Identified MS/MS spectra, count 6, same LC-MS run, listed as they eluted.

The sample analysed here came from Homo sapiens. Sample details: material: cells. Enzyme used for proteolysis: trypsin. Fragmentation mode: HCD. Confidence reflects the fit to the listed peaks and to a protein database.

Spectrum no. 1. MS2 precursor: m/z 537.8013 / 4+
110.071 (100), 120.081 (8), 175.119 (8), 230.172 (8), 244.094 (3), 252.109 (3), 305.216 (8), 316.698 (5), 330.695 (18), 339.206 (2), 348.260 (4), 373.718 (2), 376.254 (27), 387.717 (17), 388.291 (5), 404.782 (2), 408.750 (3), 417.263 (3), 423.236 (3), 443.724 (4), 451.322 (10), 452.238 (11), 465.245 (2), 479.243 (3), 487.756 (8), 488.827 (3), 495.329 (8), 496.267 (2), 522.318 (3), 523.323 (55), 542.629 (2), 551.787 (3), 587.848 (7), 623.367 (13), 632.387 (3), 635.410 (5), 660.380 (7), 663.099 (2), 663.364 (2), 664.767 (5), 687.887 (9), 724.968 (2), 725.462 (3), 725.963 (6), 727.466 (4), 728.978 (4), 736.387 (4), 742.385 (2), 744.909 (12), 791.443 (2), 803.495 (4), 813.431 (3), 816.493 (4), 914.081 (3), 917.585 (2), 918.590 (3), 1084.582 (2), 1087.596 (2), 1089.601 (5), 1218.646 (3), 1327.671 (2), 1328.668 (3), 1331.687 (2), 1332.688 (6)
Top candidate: [+304.2071]-AFHNEAQVNPERK[+304.2071], 99%
Fragment assignments: 110.071: H immonium | 120.081: F immonium | 244.094: int NE | 252.109: int HN | 305.216: whole tag | 330.695: b3^2 | 348.260: a1 | 376.254: b1 | 387.717: b4^2 | 408.750: y4-NH3^2 | 417.263: y4^2 | 443.724: b5-NH3^2 | 451.322: y1 | 452.238: b5^2 | 479.243: b6-NH3^2 | 487.756: b6^2 | 495.329: a2 | 523.323: b2 | 542.629: y11^3 | 551.787: b7^2 | 587.848: y7^2 | 623.367: y8^2 | 632.387: a3 | 660.380: b3 | 687.887: y9^2 | 736.387: y10-NH3^2 | 744.909: y10^2 | 813.431: y11^2 | 816.493: y4-NH3

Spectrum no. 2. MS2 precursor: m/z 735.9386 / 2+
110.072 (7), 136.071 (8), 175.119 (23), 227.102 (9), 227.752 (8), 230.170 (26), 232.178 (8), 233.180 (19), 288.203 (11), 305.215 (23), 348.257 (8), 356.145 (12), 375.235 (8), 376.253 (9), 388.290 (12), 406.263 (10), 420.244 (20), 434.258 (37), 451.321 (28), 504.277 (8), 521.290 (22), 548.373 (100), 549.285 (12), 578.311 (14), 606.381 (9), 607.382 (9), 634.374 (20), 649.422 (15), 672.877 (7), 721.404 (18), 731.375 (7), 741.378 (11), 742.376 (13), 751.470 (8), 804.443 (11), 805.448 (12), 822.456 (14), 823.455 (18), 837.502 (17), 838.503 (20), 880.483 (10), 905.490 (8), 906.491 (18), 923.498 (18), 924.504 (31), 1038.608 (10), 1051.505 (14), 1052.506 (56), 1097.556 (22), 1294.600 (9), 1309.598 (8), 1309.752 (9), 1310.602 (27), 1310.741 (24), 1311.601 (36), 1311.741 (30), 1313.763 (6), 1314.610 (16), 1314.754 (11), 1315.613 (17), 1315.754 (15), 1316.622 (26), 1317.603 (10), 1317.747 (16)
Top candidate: [+304.2071]-ESISTTPK[+304.2071], 99%
Fragment assignments: 305.215: whole tag | 406.263: a1 | 434.258: b1 | 451.321: y1 | 521.290: b2 | 548.373: y2 | 606.381: a3 | 634.374: b3 | 649.422: y3 | 721.404: b4 | 804.443: b5-H2O | 822.456: b5 | 837.502: y5 | 905.490: b6-H2O | 923.498: b6

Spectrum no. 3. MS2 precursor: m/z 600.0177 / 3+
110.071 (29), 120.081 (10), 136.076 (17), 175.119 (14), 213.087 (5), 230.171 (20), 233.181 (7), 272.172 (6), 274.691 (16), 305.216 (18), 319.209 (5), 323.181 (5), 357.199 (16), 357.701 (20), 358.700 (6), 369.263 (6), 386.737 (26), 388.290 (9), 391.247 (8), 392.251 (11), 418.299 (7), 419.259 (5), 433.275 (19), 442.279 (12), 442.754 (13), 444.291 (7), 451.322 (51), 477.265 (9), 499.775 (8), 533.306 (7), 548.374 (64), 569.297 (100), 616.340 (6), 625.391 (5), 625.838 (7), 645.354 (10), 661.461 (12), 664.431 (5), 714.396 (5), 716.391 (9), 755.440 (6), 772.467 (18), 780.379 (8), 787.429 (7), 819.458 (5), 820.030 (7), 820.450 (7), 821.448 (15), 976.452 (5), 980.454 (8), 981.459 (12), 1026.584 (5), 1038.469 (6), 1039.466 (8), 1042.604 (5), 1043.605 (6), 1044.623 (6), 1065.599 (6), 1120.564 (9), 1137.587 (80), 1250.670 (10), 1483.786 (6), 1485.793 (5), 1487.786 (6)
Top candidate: [+304.2071]-RPVDSYDIPK[+304.2071], 90%
Fragment assignments: 136.076: Y immonium | 274.691: y2^2 | 305.216: whole tag | 386.737: b4^2 | 451.322: y1 | 548.374: y2 | 569.297: b7^2 | 625.838: b8^2 | 661.461: y3 | 755.440: b4-NH3 | 772.467: b4 | 1026.584: y6 | 1120.564: b7-NH3 | 1137.587: b7 | 1250.670: b8

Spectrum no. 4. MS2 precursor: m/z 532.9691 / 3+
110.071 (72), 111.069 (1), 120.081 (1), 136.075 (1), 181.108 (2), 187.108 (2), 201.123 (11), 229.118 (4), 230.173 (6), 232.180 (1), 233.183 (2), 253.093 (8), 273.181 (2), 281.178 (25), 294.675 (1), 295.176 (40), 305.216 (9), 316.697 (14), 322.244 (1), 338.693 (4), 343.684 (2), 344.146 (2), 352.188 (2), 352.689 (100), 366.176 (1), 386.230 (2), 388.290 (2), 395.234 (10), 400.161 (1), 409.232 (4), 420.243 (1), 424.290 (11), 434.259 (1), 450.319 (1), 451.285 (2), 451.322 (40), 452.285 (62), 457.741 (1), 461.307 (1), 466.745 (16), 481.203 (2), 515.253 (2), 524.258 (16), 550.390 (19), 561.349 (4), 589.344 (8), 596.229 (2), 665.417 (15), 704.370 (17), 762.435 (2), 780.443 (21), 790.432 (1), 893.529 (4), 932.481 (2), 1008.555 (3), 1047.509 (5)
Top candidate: [+304.2071]-FHDIDDVK[+304.2071], 99%
Fragment assignments: 110.071: H immonium | 120.081: F immonium | 201.123: int DI-CO | 229.118: int DI | 253.093: int HD | 295.176: b2^2 | 305.216: whole tag | 343.684: b3-H2O^2 | 344.146: int DID | 352.689: b3^2 | 366.176: int HDI | 409.232: b4^2 | 424.290: a1 | 451.322: y1 | 452.285: b1 | 457.741: b5-H2O^2 | 466.745: b5^2 | 481.203: int HDID | 515.253: b6-H2O^2 | 524.258: b6^2 | 550.390: y2 | 561.349: a2 | 589.344: b2 | 665.417: y3 | 704.370: b3 | 762.435: y4-H2O | 780.443: y4 | 893.529: y5 | 932.481: b5 | 1008.555: y6 | 1047.509: b6

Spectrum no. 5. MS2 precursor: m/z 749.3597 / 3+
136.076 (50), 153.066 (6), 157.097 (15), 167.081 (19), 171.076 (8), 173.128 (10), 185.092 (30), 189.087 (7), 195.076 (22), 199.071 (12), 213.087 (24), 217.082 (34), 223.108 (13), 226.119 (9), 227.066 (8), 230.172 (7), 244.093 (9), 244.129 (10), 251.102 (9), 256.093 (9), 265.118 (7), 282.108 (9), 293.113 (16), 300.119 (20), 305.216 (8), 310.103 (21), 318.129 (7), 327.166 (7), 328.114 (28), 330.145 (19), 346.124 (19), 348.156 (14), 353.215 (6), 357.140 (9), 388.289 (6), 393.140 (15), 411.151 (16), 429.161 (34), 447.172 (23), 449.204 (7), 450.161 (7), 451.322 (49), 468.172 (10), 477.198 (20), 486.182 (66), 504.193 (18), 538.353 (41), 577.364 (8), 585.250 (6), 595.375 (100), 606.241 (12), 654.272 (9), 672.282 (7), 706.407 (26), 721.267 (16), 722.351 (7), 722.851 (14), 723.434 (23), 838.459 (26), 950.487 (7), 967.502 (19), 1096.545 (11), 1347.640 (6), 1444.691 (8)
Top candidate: [+42.0106]-STDTGVSLPSYEEDQGSK[+304.2071], 99%
Fragment assignments: 136.076: Y immonium | 157.097: int GV | 167.081: int PS-H2O | 185.092: int PS | 189.087: int TD-CO | 199.071: int TD-H2O | 213.087: b2-H2O | 217.082: int TD | 223.108: int SY-CO | 226.119: int GVS-H2O | 244.093: int DQ | 244.129: int GVS | 251.102: int SY | 265.118: int YE-CO | 293.113: int YE | 305.216: whole tag | 318.129: a3 | 328.114: b3-H2O | 330.145: int PSY-H2O | 346.124: b3 | 348.156: int PSY | 353.215: y4-H2O^2 | 429.161: b4-H2O | 447.172: b4 | 451.322: y1 | 477.198: int PSYE | 486.182: b5-H2O | 504.193: b5 | 538.353: y2 | 577.364: y3-H2O | 585.250: b6-H2O | 595.375: y3 | 606.241: int PSYEE | 672.282: b7-H2O | 706.407: y4-NH3 | 721.267: int PSYEED | 722.351: y10^2 | 723.434: y4 | 838.459: y5 | 967.502: y6 | 1096.545: y7

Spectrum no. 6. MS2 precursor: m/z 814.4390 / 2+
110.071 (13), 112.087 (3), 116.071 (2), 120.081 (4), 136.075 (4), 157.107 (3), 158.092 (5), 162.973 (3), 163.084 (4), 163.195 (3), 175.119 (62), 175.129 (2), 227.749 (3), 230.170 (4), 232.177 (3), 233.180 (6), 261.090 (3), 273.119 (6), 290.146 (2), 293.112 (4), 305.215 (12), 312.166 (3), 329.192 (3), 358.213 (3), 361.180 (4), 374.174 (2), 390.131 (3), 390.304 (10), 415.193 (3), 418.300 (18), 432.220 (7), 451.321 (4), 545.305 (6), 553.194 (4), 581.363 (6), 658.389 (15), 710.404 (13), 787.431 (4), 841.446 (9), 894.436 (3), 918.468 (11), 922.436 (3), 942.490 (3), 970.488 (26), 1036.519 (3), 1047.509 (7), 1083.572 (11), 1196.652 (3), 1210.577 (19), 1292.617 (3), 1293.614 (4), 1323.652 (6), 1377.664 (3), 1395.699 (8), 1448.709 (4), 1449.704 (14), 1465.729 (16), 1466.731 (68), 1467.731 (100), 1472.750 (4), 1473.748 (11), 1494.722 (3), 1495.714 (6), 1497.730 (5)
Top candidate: [+304.2071]-LYEMEILAADR, 99%
Fragment assignments: 112.087: R-NH3 immonium | 136.075: Y immonium | 157.107: y1-H2O | 158.092: y1-NH3 | 175.119: y1 | 261.090: int EM | 273.119: y2-NH3 | 290.146: y2 | 293.112: int YE | 305.215: whole tag | 361.180: y3 | 374.174: int MEI | 390.131: int EME | 390.304: a1 | 415.193: y4-NH3 | 418.300: b1 | 432.220: y4 | 545.305: y5 | 553.194: int YEME | 581.363: b2 | 658.389: y6 | 710.404: b3 | 787.431: y7 | 841.446: b4 | 918.468: y8 | 942.490: a5 | 970.488: b5 | 1047.509: y9 | 1083.572: b6 | 1196.652: b7 | 1210.577: y10